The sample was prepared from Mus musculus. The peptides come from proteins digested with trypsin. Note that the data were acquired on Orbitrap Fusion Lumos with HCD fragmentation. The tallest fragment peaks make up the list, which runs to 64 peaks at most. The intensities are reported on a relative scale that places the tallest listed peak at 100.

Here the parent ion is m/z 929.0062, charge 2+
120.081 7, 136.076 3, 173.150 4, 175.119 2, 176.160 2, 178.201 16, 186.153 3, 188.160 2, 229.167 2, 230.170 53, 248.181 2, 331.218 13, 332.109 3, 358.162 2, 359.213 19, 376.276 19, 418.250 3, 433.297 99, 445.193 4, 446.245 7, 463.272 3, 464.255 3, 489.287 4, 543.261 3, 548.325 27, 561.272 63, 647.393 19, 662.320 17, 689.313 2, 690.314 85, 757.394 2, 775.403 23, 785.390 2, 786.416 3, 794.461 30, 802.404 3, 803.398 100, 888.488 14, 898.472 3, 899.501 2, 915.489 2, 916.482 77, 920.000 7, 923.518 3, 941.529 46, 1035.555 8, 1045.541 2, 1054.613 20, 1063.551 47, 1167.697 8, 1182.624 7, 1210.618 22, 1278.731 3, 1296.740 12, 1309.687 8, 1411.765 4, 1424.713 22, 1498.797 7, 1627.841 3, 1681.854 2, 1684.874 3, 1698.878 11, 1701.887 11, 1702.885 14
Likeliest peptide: (tmt)-ESDELIFFVN(deam)GK(tmt) [0.99]
Mods: a TMT 6/10/11-plex tag on the N-terminus, deamidation on N10 and a TMT 6/10/11-plex tag on K12 | Error: +0.3 ppm | Bond coverage: 11 of 11 | Residues whose order the peaks leave open: none
Annotated peaks:
803.398  b5
433.297  y2
690.314  b4
916.482  b6
561.272  b3
230.170  cleaved tag
1063.551  b7
941.529  y6
794.461  y5
548.325  y3
775.403  a5
1210.618  b8
1424.713  b10
1054.613  y7
647.393  y4
359.213  b1
376.276  y1
662.320  a4
888.488  a6
331.218  a1
1296.740  y9
1309.687  b9
1035.555  a7
1167.697  y8
1498.797  y11
1182.624  a8
920.000  precursor-H2O(2+)
446.245  b2
120.081  F immonium
445.193  int SDEL
1411.765  y10
1278.731  y9-H2O
898.472  b6-H2O
332.109  int SDE
418.250  a2
543.261  b3-H2O
358.162  int DEL
785.390  b5-H2O
1045.541  b7-H2O